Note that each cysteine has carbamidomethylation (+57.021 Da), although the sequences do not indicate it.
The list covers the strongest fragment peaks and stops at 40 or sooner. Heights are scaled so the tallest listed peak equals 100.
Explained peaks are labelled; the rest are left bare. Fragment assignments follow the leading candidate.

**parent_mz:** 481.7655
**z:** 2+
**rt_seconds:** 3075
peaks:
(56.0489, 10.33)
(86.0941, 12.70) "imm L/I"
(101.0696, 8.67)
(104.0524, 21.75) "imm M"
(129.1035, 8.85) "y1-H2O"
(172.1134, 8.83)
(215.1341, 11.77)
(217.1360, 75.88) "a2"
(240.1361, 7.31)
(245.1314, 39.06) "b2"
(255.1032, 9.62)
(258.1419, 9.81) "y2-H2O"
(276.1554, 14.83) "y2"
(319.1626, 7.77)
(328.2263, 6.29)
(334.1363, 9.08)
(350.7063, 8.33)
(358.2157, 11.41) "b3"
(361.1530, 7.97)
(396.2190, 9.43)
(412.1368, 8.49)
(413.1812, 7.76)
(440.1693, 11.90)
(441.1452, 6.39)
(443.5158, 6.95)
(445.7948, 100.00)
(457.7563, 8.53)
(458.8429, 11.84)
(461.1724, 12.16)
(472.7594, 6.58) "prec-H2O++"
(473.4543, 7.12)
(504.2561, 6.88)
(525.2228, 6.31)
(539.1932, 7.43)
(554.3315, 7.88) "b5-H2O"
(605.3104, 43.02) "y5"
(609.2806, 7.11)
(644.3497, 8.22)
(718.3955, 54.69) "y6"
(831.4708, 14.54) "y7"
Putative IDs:
  MLLTLDEK, firm
Molecular formula: C42H75N9O14S | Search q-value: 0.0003 | Neutral mass: 961.516 Da

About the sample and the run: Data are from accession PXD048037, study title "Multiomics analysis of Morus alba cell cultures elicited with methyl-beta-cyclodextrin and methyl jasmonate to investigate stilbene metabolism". Derived from Morus alba. Conditions of this sample: material: suspension culture cells; extract: total protein, phenol extraction, tryptic digest; time: 48 h. Cleaved with trypsin. Acquisition details: instrument 6550 iFunnel Q-TOF LC/MS, fragmentation CID.